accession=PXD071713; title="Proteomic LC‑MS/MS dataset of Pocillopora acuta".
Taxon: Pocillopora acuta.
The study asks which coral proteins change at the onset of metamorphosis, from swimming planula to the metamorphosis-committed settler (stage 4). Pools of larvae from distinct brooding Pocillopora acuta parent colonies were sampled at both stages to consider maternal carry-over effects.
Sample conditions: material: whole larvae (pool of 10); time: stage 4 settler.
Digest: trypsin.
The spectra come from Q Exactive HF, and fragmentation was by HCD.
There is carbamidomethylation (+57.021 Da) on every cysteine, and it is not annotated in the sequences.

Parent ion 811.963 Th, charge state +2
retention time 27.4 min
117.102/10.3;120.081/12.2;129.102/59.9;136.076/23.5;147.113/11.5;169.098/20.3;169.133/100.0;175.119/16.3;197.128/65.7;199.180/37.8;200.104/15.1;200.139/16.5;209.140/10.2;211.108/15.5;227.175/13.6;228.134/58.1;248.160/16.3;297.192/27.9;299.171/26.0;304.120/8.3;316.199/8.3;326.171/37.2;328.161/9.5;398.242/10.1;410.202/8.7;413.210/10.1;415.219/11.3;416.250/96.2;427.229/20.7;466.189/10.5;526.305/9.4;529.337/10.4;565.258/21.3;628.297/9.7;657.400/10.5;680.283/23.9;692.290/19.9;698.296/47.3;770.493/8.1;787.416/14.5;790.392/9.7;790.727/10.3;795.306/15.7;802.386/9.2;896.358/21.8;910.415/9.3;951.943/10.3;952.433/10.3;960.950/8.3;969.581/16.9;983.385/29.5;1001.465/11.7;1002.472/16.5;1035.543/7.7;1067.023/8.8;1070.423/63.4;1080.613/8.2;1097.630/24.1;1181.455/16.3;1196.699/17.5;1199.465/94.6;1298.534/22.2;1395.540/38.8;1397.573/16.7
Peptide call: VQAQVQAQLGAIPAKT 0.99
Modified residues: none
Residues the ladder does not order: V1-Q2, A7-A11, P13-A14, K15-T16
Peak labels: 200.139 a2, 211.108 b2-NH3, 228.134 b2, 248.160 y2, 297.192 int PAK, 299.171 b3, 328.161 int QAQ, 398.242 y4-H2O, 410.202 b4-NH3, 416.250 y4, 427.229 b4, 529.337 y5, 969.581 y10, 1080.613 y11-NH3, 1097.630 y11, 1196.699 y12
Likely co-fragmented peptide: IIPVESSTDDVCMR/2 at m/z 811.38, with 175.119 y1, 227.175 b2, 466.189 y3, 565.258 y4, 680.283 y5, 896.358 y7, 983.385 y8, 1070.423 y9, 1199.465 y10, 1298.534 y11